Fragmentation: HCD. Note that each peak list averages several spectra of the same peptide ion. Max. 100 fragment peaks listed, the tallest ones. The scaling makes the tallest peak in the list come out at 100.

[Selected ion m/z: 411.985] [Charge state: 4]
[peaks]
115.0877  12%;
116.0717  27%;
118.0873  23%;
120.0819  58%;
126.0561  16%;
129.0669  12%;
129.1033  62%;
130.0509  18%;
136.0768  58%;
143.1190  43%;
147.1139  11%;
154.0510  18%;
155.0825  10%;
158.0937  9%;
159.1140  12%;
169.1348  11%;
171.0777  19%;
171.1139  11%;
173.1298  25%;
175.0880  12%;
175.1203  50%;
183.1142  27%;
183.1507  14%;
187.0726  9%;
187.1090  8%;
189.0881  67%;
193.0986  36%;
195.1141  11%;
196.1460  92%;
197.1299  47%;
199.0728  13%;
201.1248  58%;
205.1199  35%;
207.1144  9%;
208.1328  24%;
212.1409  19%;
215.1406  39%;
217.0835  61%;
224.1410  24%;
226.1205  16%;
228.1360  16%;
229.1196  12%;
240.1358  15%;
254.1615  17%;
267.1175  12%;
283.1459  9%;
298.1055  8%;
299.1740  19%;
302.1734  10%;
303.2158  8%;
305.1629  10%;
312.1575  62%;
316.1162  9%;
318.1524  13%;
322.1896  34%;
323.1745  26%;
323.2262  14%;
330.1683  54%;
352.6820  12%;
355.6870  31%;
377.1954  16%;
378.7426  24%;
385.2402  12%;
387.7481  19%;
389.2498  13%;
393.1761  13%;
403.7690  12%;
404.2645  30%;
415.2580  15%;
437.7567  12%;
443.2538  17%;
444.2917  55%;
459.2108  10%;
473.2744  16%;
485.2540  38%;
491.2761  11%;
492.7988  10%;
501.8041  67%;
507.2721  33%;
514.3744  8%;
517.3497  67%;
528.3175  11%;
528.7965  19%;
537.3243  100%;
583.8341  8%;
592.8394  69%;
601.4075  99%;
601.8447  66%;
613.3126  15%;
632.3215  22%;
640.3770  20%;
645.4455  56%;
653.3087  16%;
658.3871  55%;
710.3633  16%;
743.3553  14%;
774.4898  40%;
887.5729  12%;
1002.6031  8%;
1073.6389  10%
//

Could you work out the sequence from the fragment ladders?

The 4+ precursor at m/z 411.985 corresponds to a neutral mass of 1643.911 Da.

y ladder from the C-terminus, baseline water + proton = 19.018:
y1 147.1139: +128.0961 = K
y2 303.2158: +156.1019 = R
y3 404.2645: +101.0487 = T
y4 517.3497: +113.0852 = L/I
y5 645.4455: +128.0958 = K
y6 774.4898: +129.0443 = E
y7 887.5729: +113.0831 = L/I
y8 1002.6031: +115.0302 = D
y9 1073.6389: +71.0358 = A
From: last y ion; to: whole peptide (MH+); difference: 571.28 = a gap of unknown composition

b series (read from the N-terminus; start 1.007, a proton):
b2 201.1248: +200.1175 = a gap that may be L/I + S, or T + V (this step gives no order)
b3 330.1683: +129.0435 = E
b4 443.2538: +113.0855 = L/I

Given the precursor mass, the b ion at 443.2538 and the y ion at 1073.6389 break bonds that are 129.03 apart: E

That gives [200.1175]ELEADLEKLTRK; these steps do not settle the rest. L stands for leucine or isoleucine, which have the same mass.

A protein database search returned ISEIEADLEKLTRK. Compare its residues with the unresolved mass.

The gap of 200.1175 is IS, calculated 200.116.
The peptide's calculated mass is 1643.909 Da.

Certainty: very high, 99%
Ion assignments: 537.3243 = y9^2; 592.8394 = y10-H2O^2; 517.3497 = y4; 501.8041 = y8^2; 601.8447 = y10^2; 129.1033 = y1-H2O; 312.1575 = b3-H2O; 201.1248 = b2; 645.4455 = y5; 444.2917 = y7^2; 658.3871 = y11^2; 330.1683 = b3; 774.4898 = y6; 404.2645 = y3; 183.1142 = b2-H2O; 173.1298 = a2; 378.7426 = y6-H2O^2; 387.7481 = y6^2; 443.2538 = b4; 415.2580 = a4; 323.2262 = y5^2; 887.5729 = y7; 147.1139 = y1; 528.3175 = y9-H2O^2; 459.2108 = int. SEIE; 302.1734 = a3; 1073.6389 = y9; 492.7988 = y8-H2O^2; 316.1162 = int. EAD; 298.1055 = int. EAD-H2O; 303.2158 = y2; 1002.6031 = y8